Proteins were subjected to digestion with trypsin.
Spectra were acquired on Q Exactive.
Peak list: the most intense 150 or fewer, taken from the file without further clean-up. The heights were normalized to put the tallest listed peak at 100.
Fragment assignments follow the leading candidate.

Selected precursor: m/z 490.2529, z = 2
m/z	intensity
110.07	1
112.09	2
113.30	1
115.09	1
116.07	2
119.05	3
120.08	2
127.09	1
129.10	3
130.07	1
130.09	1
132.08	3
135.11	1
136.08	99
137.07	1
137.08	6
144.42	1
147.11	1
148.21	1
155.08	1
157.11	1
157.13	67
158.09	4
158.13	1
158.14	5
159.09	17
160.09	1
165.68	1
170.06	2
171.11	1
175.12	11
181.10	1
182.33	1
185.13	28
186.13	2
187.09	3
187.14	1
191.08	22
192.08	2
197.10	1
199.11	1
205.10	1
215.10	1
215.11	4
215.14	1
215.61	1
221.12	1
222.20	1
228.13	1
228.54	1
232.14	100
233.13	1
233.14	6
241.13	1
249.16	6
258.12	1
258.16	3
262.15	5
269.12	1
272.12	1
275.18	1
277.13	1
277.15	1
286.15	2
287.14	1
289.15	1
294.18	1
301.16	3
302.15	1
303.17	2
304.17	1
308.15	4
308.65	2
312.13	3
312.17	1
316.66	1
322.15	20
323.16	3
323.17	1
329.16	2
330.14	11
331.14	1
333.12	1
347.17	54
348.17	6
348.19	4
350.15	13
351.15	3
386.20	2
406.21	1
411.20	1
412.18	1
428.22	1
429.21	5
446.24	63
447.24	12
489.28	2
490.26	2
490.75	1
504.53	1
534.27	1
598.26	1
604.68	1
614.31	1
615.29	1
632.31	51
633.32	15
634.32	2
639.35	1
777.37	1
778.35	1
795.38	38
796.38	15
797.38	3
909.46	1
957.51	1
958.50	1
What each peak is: {"175.12": "y1 +R", "232.14": "y2 +G", "347.17": "y3 +N[+0.9840]", "446.24": "y4 +V", "632.31": "y5 +W", "316.66": "y5^2", "795.38": "y6 +Y", "185.13": "b2 +AL", "348.19": "b3 +Y", "534.27": "b4 +W", "157.11": "y1-18", "158.09": "y1-17", "215.11": "y2-17", "329.16": "y3-18", "330.14": "y3-17", "428.22": "y4-18", "429.21": "y4-17", "615.29": "y5-17", "308.15": "y5-17^2", "778.35": "y6-17", "157.13": "a2", "215.10": "int VN[+0.9840]", "249.16": "int LY-28", "258.16": "int WV-28", "272.12": "int VN[+0.9840]G", "277.15": "int LY", "286.15": "int WV", "322.15": "int YW-28", "350.15": "int YW", "112.09": "immonium R-17", "136.08": "immonium Y", "159.09": "immonium W", "137.08": "immonium Y+i", "158.14": "a2+i", "160.09": "immonium W+i", "186.13": "b2+i", "233.14": "y2+i", "308.65": "y5-17^2+i", "323.16": "int YW-28+i", "331.14": "y3-17+i", "348.17": "y3+i", "351.15": "int YW+i", "447.24": "y4+i", "633.32": "y5+i", "634.32": "y5+2i", "796.38": "y6+i", "797.38": "y6+2i"}
Leading candidate: ALYWVN[+0.9840]GR
Posterior probability: 99%
Modifications: deamidation on N6
Elemental formula: C46H66N12O12
Monoisotopic mass: 978.4923 Da
Error: -1.1 ppm
Explained intensity: 87%
Cleavages seen: 6 of 7